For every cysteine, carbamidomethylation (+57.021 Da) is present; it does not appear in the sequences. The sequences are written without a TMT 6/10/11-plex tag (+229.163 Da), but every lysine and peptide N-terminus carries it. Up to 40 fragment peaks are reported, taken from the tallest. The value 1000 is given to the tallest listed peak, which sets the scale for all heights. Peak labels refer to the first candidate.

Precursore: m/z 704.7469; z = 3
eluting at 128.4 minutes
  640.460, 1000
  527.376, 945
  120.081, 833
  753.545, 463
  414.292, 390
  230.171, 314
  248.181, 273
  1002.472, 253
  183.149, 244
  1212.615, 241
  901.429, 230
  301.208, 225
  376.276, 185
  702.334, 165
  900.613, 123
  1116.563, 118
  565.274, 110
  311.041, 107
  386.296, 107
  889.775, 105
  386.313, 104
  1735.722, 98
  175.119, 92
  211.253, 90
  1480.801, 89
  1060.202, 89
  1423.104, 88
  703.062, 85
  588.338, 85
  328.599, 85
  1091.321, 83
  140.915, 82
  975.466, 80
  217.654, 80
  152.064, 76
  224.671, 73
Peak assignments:
mz,ion
175.119,y1
565.274,y4
702.334,y5
901.429,y7
1002.472,y8
1212.615,y10
301.208,b1
414.292,b2
527.376,b3
640.460,b4
753.545,b5
900.613,b6
386.296,a2
120.081,immonium F
230.171,cleaved tag
Best match: ALLLLFPLTAQHENFR
ID confidence: very strong, 99%
Modifications: only the fixed ones; Monoisotopic mass: 2111.2094 Da; Precursor error: +4.5 ppm; Share of listed intensity explained: 70%; Bonds covered: 11 of 15; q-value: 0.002; Organism: Mus musculus; Measured neutral mass: 2111.219 Da; Order not fixed by the main ion series: P7-L8, A10-Q11, E13-F15

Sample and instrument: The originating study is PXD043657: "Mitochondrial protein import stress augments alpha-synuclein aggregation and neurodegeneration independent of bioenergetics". Species sampled: Mus musculus. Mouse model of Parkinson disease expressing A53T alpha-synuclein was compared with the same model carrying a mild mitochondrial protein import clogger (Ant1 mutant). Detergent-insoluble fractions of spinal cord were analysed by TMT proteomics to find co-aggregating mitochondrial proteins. Experimental condition: material: spinal cord, Triton X-100 insoluble fraction; extract: 0.5% Triton X-100 insoluble fraction. Peptides were generated by digestion with trypsin. The instrument in this experiment was Orbitrap Fusion Lumos.